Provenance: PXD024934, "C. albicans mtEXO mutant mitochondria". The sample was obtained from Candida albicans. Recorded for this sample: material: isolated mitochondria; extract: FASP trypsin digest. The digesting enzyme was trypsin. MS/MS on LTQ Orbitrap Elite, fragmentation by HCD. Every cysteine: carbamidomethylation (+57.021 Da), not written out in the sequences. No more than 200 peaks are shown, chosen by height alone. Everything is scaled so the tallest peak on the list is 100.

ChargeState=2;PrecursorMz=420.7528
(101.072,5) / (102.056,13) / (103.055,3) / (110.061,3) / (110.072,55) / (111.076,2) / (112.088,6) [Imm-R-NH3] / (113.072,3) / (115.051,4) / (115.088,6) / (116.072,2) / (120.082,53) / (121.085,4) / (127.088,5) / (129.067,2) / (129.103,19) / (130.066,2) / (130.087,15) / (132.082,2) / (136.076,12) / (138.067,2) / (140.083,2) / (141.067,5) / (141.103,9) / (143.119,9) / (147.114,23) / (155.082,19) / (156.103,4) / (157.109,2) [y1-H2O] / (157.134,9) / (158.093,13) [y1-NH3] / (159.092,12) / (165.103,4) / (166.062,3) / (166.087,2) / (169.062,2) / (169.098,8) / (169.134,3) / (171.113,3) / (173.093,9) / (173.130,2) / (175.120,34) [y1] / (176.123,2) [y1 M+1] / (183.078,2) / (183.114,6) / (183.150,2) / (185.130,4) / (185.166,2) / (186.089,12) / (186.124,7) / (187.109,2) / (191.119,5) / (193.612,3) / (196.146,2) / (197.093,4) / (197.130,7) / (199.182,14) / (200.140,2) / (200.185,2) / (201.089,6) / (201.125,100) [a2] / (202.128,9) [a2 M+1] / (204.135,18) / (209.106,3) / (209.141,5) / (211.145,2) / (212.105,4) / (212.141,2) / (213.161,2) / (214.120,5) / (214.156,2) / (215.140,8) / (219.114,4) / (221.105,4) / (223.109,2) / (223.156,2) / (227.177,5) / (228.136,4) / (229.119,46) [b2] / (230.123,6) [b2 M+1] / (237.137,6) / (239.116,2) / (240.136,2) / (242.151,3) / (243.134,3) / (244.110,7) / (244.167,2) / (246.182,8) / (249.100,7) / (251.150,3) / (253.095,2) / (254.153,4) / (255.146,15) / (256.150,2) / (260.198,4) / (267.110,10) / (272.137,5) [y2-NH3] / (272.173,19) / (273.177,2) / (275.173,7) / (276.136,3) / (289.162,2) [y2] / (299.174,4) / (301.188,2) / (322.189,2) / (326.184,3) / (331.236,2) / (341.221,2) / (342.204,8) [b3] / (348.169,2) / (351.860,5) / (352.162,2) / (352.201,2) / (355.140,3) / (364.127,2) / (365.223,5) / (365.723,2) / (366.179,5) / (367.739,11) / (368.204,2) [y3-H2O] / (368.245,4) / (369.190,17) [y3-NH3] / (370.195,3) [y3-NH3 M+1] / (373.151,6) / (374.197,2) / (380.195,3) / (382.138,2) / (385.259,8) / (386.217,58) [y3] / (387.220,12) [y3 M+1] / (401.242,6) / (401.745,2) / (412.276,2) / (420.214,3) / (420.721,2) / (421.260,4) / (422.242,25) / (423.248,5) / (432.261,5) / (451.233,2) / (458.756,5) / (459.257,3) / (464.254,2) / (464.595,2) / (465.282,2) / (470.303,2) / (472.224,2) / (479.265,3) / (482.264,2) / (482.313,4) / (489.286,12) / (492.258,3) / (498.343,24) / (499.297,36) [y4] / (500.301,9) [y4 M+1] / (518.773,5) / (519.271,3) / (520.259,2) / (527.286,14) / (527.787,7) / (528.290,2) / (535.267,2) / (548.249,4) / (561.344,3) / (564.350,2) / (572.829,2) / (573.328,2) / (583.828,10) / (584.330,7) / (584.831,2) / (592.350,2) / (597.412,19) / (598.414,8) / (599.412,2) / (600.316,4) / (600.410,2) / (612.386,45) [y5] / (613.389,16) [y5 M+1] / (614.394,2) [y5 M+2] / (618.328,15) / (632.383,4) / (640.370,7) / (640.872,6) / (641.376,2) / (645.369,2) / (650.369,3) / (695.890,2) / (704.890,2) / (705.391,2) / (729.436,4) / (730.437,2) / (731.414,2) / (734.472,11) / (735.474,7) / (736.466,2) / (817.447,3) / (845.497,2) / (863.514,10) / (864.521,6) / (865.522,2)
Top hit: DLLLPNR
Estimated confidence: very likely
Mods: none
Monoisotopic mass: 839.4865 Da
Share of listed intensity explained: 30%
Backbone bonds with an ion: 5 of 6
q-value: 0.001
Taxon: Candida albicans